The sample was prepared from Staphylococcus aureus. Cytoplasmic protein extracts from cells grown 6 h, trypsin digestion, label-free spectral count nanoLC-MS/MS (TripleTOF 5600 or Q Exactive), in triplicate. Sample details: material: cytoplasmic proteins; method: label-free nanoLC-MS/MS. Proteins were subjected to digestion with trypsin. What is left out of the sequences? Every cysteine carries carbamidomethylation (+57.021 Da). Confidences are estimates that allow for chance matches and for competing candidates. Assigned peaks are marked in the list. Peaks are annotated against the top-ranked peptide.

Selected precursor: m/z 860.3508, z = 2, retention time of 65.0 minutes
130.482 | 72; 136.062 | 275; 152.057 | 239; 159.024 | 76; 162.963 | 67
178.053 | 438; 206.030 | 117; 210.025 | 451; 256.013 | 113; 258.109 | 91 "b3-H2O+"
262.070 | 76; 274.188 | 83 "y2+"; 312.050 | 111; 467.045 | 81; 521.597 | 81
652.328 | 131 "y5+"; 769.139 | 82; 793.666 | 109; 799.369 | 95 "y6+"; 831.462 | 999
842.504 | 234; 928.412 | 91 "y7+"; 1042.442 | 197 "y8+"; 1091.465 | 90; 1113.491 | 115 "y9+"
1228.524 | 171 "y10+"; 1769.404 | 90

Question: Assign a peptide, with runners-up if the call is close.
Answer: SSTSEDANEM(ox)CAFVR
Conf.: 95%
Other contenders: -

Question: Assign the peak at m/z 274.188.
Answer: m/z 274.188 represents y2+, namely the last 2 residues (VR), charge 1+.

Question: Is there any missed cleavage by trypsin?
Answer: Missed sites: 0.

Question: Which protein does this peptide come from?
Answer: Triosephosphate isomerase (tpiA, P68823), residues 179 to 193 (shared; other genes: 3).

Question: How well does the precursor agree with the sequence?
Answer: m/z calculated: 860.3511. Resulting error: -0.3 ppm.